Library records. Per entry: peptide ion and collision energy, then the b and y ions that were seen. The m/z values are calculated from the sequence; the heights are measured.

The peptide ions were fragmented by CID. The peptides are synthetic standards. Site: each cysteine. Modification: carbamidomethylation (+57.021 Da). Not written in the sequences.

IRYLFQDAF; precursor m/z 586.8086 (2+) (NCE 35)
- 504.269, 1000 "b8^2"
- 1007.531, 460 "b8"
- 546.340, 310 "b4"
- 821.467, 290 "b6"
- 693.408, 280 "b5"
- 936.494, 230 "b7"
- 468.751, 220 "b7^2"
- 627.277, 170 "y5"
- 480.209, 150 "y4"
- 903.425, 100 "y7"
- 270.192, 90 "b2"
- 237.123, 80 "y2"
- 352.150, 80 "y3"
- 166.086, 40 "y1"
- 433.256, 40 "b3"
- 411.237, 30 "b6^2"
- 530.267, 10 "y8^2"
- 740.361, 10 "y6"

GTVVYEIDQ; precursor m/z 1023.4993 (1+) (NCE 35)
- 762.403, 1000 "b7"
- 877.430, 859 "b8"
- 649.319, 408 "b6"
- 667.293, 352 "y5"
- 766.362, 141 "y6"
- 504.230, 99 "y4"
- 520.277, 99 "b5"
- 865.430, 42 "y7"
- 357.213, 28 "b4"
- 375.187, 28 "y3"
- 966.478, 28 "y8"

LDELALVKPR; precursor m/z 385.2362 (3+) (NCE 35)
- 520.809, 1000 "y9^2"
- 463.295, 910 "y8^2"
- 229.118, 120 "b2"
- 398.774, 80 "y7^2"
- 342.232, 40 "y6^2"
- 400.267, 20 "y3"
- 499.335, 20 "y4"
- 306.713, 10 "y5^2"
- 358.161, 10 "b3"

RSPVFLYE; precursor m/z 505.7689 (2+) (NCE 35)
- 700.414, 1000 "b6"
- 863.477, 690 "b7"
- 432.242, 680 "b7^2"
- 311.124, 650 "y2"
- 587.330, 240 "b5"
- 424.208, 170 "y3"
- 440.262, 160 "b4"
- 571.276, 130 "y4"
- 350.711, 100 "b6^2"
- 148.060, 60 "y1"
- 767.397, 30 "y6"
- 244.140, 20 "b2"
- 294.169, 20 "b5^2"
- 670.345, 10 "y5"

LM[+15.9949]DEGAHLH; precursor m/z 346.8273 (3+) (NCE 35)
- 463.195, 1000 "y8^2"
- 389.678, 600 "y7^2"
- 332.164, 318 "y6^2"
- 267.643, 224 "y5^2"
- 376.154, 200 "b3"
- 261.127, 129 "b2"
- 269.161, 129 "y2"
- 534.278, 129 "y5"
- 406.220, 106 "y3"
- 203.614, 94 "y3^2"
- 156.077, 71 "y1"
- 385.661, 59 "b7^2"
- 505.196, 47 "b4"
- 562.218, 47 "b5"
- 442.203, 35 "b8^2"
- 239.132, 24 "y4^2"
- 663.321, 24 "y6"
- 477.257, 12 "y4"

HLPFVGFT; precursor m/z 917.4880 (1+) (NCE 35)
- 667.345, 1000 "y6"
- 798.430, 280 "b7"
- 594.340, 160 "b5"
- 780.429, 100 "y7"
- 651.361, 70 "b6"
- 423.224, 40 "y4"
- 495.271, 20 "b4"

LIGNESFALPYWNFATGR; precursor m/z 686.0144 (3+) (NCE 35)
- 556.270, 1000 "y9^2"
- 945.504, 510 "b9"
- 915.434, 290 "y16^2"
- 665.337, 220 "y6"
- 832.420, 200 "b8"
- 551.294, 180 "y5"
- 404.225, 170 "y4"
- 648.330, 160 "y11^2"
- 1111.532, 130 "y9"
- 612.812, 120 "y10^2"
- 1205.620, 120 "b11"
- 851.416, 110 "y7"
- 614.314, 70 "b6"
- 227.175, 50 "b2"
- 333.188, 50 "y3"
- 765.380, 50 "y13^2"
- 1014.479, 40 "y8"
- 426.212, 30 "y7^2"
- 527.282, 30 "b5"
- 721.864, 30 "y12^2"
- 761.383, 30 "b7"
- 829.902, 20 "y14^2"
- 276.150, 10 "y5^2"
- 284.197, 10 "b3"
- 886.923, 10 "y15^2"

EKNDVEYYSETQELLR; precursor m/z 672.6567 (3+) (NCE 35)
- 759.436, 1000 "y6"
- 864.884, 950 "b14^2"
- 921.426, 850 "b15^2"
- 530.330, 820 "y4"
- 975.511, 760 "y8"
- 658.388, 680 "y5"
- 288.203, 510 "y2"
- 401.287, 450 "y3"
- 743.820, 450 "b12^2"
- 808.342, 450 "b13^2"
- 888.479, 430 "y7"
- 878.389, 420 "b7"
- 1041.452, 420 "b8"
- 715.326, 410 "b6"
- 569.791, 370 "y9^2"
- 629.267, 370 "b10^2"
- 651.322, 270 "y10^2"
- 488.259, 230 "y8^2"
- 564.746, 230 "b9^2"
- 586.283, 220 "b5"
- 521.230, 200 "b8^2"
- 380.222, 190 "y6^2"
- 1138.574, 130 "y9"
- 879.913, 120 "y14^2"
- 329.698, 90 "y5^2"
- 1128.484, 90 "b9"
- 1257.527, 90 "b10"
- 244.111, 70 "b4^2"
- 293.645, 60 "b5^2"
- 439.698, 60 "b7^2"
- 679.791, 60 "b11^2"
- 1358.575, 50 "b11"
- 258.145, 40 "b2"
- 372.188, 40 "b3"
- 487.215, 40 "b4"
- 943.960, 40 "y15^2"
- 358.167, 30 "b6^2"
- 444.743, 30 "y7^2"
- 765.378, 20 "y12^2"
- 1301.637, 20 "y10"
- 265.668, 10 "y4^2"
- 822.891, 10 "y13^2"

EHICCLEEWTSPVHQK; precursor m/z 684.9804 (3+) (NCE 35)
- 893.916, 1000 "y14^2"
- 837.374, 840 "y13^2"
- 796.431, 480 "y7"
- 608.352, 410 "y5"
- 695.383, 400 "y6"
- 1071.423, 170 "b8"
- 757.359, 160 "y12^2"
- 889.885, 160 "b14^2"
- 982.510, 120 "y8"
- 348.195, 110 "y6^2"
- 412.230, 110 "y3"
- 556.280, 110 "y9^2"
- 491.759, 100 "y8^2"
- 953.914, 100 "b15^2"
- 275.171, 90 "y2"
- 536.215, 80 "b8^2"
- 267.109, 70 "b2"
- 813.338, 70 "b6"
- 1111.553, 70 "y9"
- 380.193, 60 "b3"
- 398.719, 60 "y7^2"
- 677.344, 60 "y11^2"
- 942.381, 60 "b7"
- 620.801, 50 "y10^2"
- 304.679, 40 "y5^2"
- 511.299, 40 "y4"
- 629.255, 40 "b9^2"
- 700.254, 40 "b5"
- 962.446, 40 "y15^2"
- 1240.596, 40 "y10"
- 471.694, 30 "b7^2"
- 540.224, 30 "b4"
- 821.355, 30 "b13^2"
- 1257.503, 30 "b9"
- 270.615, 20 "b4^2"
- 679.779, 20 "b10^2"
- 723.295, 20 "b11^2"
- 1358.550, 10 "b10"

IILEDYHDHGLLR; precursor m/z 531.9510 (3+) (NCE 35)
- 684.339, 1000 "y11^2"
- 227.175, 60 "b2"
- 627.797, 40 "y10^2"
- 505.762, 30 "y8^2"
- 563.275, 30 "y9^2"
- 740.881, 30 "y12^2"

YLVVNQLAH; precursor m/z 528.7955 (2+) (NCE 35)
- 780.436, 1000 "y7"
- 681.368, 650 "y6"
- 277.155, 460 "b2"
- 582.299, 360 "y5"
- 376.223, 260 "b3"
- 475.292, 130 "b4"
- 390.722, 100 "y7^2"
- 447.264, 90 "y8^2"
- 340.198, 60 "y3"
- 468.257, 60 "y4"
- 227.114, 40 "y2"
- 589.334, 40 "b5"
- 717.393, 30 "b6"
- 830.477, 30 "b7"
- 341.188, 20 "y6^2"
- 893.520, 20 "y8"
- 901.514, 20 "b8"

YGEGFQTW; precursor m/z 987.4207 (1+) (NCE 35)
- 783.331, 1000 "b7"
- 682.283, 600 "b6"
- 434.203, 188 "y3"
- 554.225, 150 "b5"
- 767.336, 125 "y6"
- 407.156, 62 "b4"
- 306.145, 50 "y2"
- 350.135, 50 "b3"
- 581.272, 50 "y4"
- 638.293, 50 "y5"
- 824.357, 38 "y7"